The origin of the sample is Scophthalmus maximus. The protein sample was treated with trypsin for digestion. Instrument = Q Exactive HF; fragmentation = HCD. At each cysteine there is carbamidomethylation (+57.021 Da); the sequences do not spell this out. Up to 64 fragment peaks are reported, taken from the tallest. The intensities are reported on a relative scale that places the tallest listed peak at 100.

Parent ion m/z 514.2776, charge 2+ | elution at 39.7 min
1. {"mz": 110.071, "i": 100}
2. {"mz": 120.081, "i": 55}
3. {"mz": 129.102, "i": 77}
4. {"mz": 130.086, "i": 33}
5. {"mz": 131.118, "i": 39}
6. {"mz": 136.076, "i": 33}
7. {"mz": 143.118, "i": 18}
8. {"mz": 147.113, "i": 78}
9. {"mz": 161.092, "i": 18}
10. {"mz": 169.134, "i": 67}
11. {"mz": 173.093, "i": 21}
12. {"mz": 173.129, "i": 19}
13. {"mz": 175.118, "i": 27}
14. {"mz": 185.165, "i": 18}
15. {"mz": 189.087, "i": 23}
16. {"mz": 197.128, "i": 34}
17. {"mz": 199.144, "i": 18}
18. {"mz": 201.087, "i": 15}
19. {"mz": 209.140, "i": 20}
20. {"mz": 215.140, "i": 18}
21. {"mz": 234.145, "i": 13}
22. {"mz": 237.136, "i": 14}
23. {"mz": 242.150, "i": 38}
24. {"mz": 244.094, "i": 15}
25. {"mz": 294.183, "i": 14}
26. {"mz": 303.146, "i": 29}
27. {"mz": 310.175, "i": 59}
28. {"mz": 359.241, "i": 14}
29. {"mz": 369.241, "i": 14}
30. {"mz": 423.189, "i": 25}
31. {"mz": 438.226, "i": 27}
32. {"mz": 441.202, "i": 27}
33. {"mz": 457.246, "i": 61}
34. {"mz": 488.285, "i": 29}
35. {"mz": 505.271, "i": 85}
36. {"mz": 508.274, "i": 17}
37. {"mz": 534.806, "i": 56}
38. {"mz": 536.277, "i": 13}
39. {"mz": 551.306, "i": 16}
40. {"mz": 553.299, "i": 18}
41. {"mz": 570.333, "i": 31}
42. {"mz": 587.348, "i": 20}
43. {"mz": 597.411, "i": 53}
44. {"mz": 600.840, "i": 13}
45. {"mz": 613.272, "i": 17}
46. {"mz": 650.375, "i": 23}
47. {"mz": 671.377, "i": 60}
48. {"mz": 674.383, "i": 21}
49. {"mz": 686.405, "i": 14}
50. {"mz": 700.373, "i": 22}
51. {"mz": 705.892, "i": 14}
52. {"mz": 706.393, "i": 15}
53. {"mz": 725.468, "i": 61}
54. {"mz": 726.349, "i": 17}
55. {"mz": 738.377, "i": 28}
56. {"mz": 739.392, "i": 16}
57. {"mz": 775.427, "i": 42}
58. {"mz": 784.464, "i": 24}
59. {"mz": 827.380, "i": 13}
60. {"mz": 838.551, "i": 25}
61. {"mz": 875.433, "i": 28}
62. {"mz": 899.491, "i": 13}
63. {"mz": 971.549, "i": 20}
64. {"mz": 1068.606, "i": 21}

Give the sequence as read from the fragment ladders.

The precursor at m/z 514.2776, charge 2+, has a neutral mass of 1026.541 Da.

The y series goes from the C-terminus, and its starting value is water plus a proton (19.018):
y1 147.113: +128.095 = K
y2 310.175: +163.062 = Y
y3 457.246: +147.071 = F
y4 570.333: +113.087 = L/I
y5 671.377: +101.044 = T
y6 784.464: +113.087 = L/I
y7 899.491: +115.027 = D
MH+ minus the last y ion: 128.06 = Q

Result: QDLTIFYK, 1026.539 Da (calculated). Caveat: nothing in these steps tells L from I.

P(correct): 99%
What each peak is: y1 at 147.113, y2 at 310.175, y3 at 457.246, y4 at 570.333, y5 at 671.377, y6 at 784.464, y7 at 899.491, b2 at 244.094, y1-H2O at 129.102, y1-NH3 at 130.086, b4-NH3 at 441.202, b5-H2O at 553.299, b6-H2O at 700.373, precursor-H2O^2 at 505.271, imm(F) at 120.081, imm(Y) at 136.076